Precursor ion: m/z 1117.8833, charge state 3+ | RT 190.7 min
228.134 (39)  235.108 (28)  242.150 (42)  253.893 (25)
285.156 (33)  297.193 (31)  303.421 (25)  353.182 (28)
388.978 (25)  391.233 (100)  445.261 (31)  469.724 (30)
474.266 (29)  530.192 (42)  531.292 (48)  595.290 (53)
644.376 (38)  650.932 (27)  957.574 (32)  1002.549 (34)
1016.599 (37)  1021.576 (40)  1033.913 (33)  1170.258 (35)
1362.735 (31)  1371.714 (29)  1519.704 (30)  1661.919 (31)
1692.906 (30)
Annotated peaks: 391.233 y3, 595.290 y5, 1021.576 y9, 228.134 b2, 285.156 b3, 531.292 y5-CH4SO, 644.376 y6-CH4SO, 957.574 y9-CH4SO, 530.192 b5-NH3
Peptide: INGM[+15.9949]DISFVTSAKTDEEAYELLSLLGM[+15.9949]PFK
Chance of being right: 60%
Runners-up: something else [40%]
Precursor neutral mass: 3350.628 Da

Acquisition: The origin of the sample is Chlorobaculum tepidum TLS. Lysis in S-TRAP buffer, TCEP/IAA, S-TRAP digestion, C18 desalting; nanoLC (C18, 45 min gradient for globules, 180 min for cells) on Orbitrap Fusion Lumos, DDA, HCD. Conditions of this sample: material: whole cell lysate; time: 20 hours post incubation. Proteolysis: trypsin. Which fragmentation method? HCD.